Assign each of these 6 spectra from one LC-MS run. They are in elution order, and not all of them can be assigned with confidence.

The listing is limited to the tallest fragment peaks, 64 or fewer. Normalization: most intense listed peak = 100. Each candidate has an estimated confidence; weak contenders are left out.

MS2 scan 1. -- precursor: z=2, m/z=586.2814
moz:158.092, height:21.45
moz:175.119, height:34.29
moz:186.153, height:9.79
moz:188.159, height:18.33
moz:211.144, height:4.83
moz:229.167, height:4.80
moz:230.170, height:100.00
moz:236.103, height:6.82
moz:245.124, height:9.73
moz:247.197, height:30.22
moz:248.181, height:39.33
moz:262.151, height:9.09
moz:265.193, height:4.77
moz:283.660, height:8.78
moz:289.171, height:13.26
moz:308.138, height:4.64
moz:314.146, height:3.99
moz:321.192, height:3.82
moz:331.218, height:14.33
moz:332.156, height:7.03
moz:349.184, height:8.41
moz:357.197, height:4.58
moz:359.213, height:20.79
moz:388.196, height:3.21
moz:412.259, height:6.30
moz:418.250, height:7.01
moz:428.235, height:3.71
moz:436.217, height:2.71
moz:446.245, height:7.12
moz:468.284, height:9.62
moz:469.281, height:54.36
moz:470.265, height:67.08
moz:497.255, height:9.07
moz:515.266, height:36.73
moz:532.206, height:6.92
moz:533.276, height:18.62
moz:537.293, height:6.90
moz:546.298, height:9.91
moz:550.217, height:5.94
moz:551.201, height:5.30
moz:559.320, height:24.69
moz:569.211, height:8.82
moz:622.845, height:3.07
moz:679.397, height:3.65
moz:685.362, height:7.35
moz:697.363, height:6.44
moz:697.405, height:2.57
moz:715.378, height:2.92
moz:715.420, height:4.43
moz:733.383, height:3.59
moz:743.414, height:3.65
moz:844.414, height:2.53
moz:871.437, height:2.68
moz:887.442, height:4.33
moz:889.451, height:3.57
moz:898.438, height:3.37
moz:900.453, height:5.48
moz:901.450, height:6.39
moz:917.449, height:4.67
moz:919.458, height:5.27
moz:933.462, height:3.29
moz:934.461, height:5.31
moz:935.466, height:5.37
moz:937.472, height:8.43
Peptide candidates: {"[TMT6plex]-ESS[Phospho]PLSSR": 0.98}
Bonds covered: 6 of 7 | Protein match: Phosphatidate phosphatase LPIN1 (LPIN1, Q14693)
Peak annotations:
mz,ion
158.092,y_1-17
175.119,y_1
230.170,whole tag
245.124,y_2-17
262.151,y_2
331.218,a_1
332.156,y_3-17
349.184,y_3
359.213,b_1
418.250,a_2
428.235,b_2-18
446.245,b_2
515.266,b_3-98
537.293,prec-98^2
559.320,y_5
715.378,y_7-98

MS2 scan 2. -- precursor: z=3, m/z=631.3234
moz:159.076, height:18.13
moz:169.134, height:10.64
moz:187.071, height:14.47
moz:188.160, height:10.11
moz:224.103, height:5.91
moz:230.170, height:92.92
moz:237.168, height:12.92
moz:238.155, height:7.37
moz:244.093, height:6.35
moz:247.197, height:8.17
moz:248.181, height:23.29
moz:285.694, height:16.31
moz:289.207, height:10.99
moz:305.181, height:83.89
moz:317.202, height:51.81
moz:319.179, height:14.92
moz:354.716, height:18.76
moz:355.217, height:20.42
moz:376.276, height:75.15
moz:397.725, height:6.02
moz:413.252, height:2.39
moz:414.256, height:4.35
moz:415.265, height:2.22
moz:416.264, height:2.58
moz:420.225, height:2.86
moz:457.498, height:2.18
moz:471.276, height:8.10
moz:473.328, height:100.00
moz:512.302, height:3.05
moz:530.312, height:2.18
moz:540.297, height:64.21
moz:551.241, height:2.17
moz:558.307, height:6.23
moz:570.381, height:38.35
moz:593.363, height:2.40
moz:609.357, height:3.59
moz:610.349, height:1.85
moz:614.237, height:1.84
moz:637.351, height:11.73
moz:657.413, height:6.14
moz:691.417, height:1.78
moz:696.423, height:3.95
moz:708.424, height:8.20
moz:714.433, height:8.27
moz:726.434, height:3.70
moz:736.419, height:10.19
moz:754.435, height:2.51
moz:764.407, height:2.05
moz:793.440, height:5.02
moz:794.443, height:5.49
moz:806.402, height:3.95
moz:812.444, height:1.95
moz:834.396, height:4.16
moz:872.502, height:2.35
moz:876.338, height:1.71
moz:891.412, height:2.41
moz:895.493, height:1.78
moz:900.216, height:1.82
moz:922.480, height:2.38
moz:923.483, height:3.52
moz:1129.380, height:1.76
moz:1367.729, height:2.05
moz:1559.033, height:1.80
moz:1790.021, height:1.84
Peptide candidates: {"[TMT6plex]-SPGS[Phospho]PVGEGTGSPPK[TMT6plex]": 0.99}
Bonds covered: 11 of 14 | Protein match: Alpha-adducin (ADD1, P35611)
Peak annotations:
mz,ion
159.076,internal GT
187.071,internal GE
230.170,whole tag
237.168,y_2^2
244.093,internal GEG
285.694,y_3^2
289.207,a_1
317.202,b_1
376.276,y_1
414.256,b_2
471.276,b_3
473.328,y_2
540.297,b_4-98
570.381,y_3
637.351,b_5-98
657.413,y_4
696.423,y_5-18
714.433,y_5
736.419,b_6-98
793.440,b_7-98
806.402,a_6
834.396,b_6
872.502,y_7
891.412,b_7
922.480,b_8-98

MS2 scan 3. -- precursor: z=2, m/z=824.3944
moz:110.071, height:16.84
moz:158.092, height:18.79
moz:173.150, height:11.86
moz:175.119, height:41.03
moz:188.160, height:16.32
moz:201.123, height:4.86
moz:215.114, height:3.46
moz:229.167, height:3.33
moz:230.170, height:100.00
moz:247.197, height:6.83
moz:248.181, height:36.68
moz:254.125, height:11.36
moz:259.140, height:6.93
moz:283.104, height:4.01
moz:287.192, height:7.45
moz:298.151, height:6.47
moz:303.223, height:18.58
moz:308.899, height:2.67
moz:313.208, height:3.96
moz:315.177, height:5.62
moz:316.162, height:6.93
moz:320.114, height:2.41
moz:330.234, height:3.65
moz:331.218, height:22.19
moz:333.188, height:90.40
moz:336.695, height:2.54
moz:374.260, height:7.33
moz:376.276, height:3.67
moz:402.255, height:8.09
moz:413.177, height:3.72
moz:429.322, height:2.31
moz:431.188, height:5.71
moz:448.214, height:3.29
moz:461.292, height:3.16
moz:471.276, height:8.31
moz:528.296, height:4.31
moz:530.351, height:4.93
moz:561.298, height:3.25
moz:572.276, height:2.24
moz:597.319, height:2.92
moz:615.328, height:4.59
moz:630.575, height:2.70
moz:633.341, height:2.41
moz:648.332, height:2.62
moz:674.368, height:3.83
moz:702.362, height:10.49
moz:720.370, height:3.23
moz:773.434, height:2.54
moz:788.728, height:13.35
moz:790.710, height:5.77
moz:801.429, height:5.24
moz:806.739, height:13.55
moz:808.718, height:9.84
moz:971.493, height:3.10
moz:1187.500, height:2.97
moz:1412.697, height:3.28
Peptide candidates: {"[TMT6plex]-TASGSSVT[Phospho]SLDGTR": 0.40, "[TMT6plex]-TASGSS[Phospho]VTSLDGTR": 0.25, "[TMT6plex]-TAS[Phospho]GSSVTSLDGTR": 0.20}
Too few site-determining ions to place the modification firmly.
Protein match: Protein NDRG1 (NDRG1, Q92597)
Peak annotations under the best match:
mz,ion
158.092,y_1-17
175.119,y_1
201.123,internal SL
230.170,whole tag
259.140,y_2-17
303.223,a_1
315.177,y_3-18
316.162,y_3-17
331.218,b_1
333.188,y_3
374.260,a_2
402.255,b_2
431.188,y_4-17
448.214,y_4
461.292,a_3
471.276,b_3-18
528.296,b_4-18
561.298,y_5
615.328,b_5-18
633.341,b_5
648.332,y_6
702.362,b_6-18
720.370,b_6
801.429,b_7-18

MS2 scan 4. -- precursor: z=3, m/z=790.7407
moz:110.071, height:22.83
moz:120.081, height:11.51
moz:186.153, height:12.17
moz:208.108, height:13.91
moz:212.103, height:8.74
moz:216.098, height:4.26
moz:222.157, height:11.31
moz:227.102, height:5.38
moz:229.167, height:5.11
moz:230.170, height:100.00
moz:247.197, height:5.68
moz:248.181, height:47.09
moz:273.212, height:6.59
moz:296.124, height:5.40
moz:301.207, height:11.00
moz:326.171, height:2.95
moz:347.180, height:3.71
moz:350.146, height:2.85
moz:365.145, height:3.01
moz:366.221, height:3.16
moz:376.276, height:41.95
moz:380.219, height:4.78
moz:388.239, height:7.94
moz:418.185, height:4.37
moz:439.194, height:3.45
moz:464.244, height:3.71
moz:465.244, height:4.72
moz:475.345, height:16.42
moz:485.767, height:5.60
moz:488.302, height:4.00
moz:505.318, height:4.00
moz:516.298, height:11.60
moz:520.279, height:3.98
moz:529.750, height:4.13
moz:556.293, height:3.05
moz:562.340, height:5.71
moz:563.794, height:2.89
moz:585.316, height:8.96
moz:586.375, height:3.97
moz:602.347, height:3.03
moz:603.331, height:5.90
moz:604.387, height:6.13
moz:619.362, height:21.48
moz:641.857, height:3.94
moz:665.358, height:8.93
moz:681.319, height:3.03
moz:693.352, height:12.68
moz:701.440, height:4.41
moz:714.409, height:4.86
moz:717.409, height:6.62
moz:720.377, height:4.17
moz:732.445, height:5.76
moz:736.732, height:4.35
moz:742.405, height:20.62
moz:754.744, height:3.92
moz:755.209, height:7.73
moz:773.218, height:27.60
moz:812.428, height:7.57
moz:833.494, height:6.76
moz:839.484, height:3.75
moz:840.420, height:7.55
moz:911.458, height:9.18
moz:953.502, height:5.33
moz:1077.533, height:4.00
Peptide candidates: {"[TMT6plex]-ASQSRPNS[Phospho]SALETLGGEK[TMT6plex]": 0.80, "[TMT6plex]-ASQSRPNSS[Phospho]ALETLGGEK[TMT6plex]": 0.20}
Too few site-determining ions to place the modification firmly.
Protein match: Serine/threonine-protein kinase 10 (STK10, O94804)
Peak annotations under the best match:
mz,ion
230.170,whole tag
273.212,a_1
301.207,b_1
376.276,y_1
380.219,b_5^2
388.239,b_2
485.767,b_7^2
488.302,a_3
505.318,y_2
516.298,b_3
520.279,b_8-98^2
562.340,y_3
563.794,b_9-98^2
585.316,b_4-18
603.331,b_4
619.362,y_4
720.377,b_12-98^2
732.445,y_5
742.405,b_5-17
833.494,y_6
953.502,b_7-17

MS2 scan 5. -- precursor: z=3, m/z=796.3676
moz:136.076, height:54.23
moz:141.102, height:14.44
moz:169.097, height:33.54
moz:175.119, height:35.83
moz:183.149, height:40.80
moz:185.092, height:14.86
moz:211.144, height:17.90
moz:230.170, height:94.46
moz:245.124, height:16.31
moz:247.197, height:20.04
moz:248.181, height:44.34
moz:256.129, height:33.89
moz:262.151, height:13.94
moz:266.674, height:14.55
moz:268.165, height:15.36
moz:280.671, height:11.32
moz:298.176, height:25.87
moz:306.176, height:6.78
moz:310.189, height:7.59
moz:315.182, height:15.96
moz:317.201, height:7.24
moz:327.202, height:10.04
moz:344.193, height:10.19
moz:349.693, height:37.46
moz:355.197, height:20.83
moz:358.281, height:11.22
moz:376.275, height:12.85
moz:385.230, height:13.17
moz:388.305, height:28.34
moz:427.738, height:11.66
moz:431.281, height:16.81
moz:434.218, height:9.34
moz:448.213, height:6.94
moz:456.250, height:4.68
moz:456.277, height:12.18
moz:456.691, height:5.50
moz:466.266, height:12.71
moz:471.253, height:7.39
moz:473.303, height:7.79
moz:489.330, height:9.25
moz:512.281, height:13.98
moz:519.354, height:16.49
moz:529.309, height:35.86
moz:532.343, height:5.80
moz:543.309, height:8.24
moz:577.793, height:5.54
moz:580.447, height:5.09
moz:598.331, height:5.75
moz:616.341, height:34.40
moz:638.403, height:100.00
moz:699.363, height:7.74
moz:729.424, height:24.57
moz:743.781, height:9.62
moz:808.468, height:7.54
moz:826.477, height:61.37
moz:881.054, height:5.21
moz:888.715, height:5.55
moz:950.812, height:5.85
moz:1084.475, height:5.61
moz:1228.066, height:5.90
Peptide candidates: {"[TMT6plex]-SRSS[Phospho]S[Phospho]VGSSSSYPISPAVSR": 0.40, "[TMT6plex]-SRSS[Phospho]SVGSSSS[Phospho]YPISPAVSR": 0.10, "[TMT6plex]-SRSS[Phospho]SVGSSS[Phospho]SYPISPAVSR": 0.10, "[TMT6plex]-SRSS[Phospho]SVGS[Phospho]SSSYPISPAVSR": 0.10}
Too few site-determining ions to place the modification firmly.
Peak annotations under the best match:
mz,ion
136.076,imm Y
175.119,y_1
230.170,whole tag
245.124,y_2-17
256.129,internal SPA
262.151,y_2
268.165,internal PAV
280.671,b_3^2
298.176,internal PIS
315.182,b_4-98^2
317.201,b_1
344.193,y_3-17
355.197,internal SPAV
448.213,b_6-98^2
456.277,b_2-17
466.266,internal PISPA
473.303,b_2
512.281,y_5-17
529.309,y_5
532.343,a_3
543.309,b_3-17
598.331,y_6-18
616.341,y_6
729.424,y_7
808.468,y_8-18
826.477,y_8

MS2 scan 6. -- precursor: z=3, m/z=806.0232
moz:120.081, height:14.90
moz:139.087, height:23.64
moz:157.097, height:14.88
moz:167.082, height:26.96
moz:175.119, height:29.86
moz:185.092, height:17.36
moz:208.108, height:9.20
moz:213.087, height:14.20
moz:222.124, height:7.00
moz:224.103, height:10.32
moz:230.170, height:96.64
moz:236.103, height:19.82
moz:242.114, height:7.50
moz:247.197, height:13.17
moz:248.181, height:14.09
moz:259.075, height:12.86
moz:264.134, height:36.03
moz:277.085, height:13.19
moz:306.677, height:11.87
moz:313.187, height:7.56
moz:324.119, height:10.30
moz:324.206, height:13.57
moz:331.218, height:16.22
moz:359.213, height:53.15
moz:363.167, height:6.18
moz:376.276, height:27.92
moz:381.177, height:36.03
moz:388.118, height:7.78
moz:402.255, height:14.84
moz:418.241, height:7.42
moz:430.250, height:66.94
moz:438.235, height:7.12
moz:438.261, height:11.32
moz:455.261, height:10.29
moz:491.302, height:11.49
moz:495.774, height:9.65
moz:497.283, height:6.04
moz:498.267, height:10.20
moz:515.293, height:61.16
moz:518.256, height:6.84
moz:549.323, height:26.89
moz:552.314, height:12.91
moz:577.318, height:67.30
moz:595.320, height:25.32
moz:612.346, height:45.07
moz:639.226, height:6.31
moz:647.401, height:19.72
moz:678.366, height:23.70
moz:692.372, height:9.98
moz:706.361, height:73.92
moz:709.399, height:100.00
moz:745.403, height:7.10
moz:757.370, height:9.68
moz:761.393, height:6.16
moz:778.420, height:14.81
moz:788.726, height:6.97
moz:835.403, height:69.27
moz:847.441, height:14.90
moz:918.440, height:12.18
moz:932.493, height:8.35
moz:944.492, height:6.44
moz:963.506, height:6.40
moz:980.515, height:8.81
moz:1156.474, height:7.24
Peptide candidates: {"[TMT6plex]-EAFEEM[Oxidation]EGTS[Phospho]PSSPPPSGVR": 0.60, "[TMT6plex]-EAFEEM[Oxidation]EGTSPSS[Phospho]PPPSGVR": 0.25, "[TMT6plex]-EAFEEM[Oxidation]EGT[Phospho]SPSSPPPSGVR": 0.10}
Too few site-determining ions to place the modification firmly.
Protein match: Tensin-1 (TNS1, Q9HBL0)
Peak annotations under the best match:
mz,ion
120.081,imm F
157.097,internal GV
167.082,internal PS-18
175.119,y_1
185.092,internal PS
224.103,internal PSG-18
230.170,whole tag
242.114,internal PSG
259.075,internal EM[Oxidation]-18
277.085,internal EM[Oxidation]
306.677,y_6^2
331.218,a_1
359.213,b_1
402.255,a_2
418.241,y_4
430.250,b_2
438.235,internal PPSGV
497.283,y_5-18
498.267,y_5-17
515.293,y_5
549.323,a_3
577.318,b_3
595.320,y_6-17
612.346,y_6
678.366,a_4
692.372,y_7-17
706.361,b_4
709.399,y_7
778.420,y_8-18
835.403,b_5
918.440,b_6-64
980.515,y_10

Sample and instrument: The sample comes from Homo sapiens. The sample: strain: SGBS; material: preadipocyte cells; extract: TiO2-enriched phosphopeptides; multiplexed conditions: control and GPR146 knockdown, 3 replicates each. Cleavage enzyme: trypsin. Mass spectrometer Orbitrap Fusion Lumos, fragmentation HCD.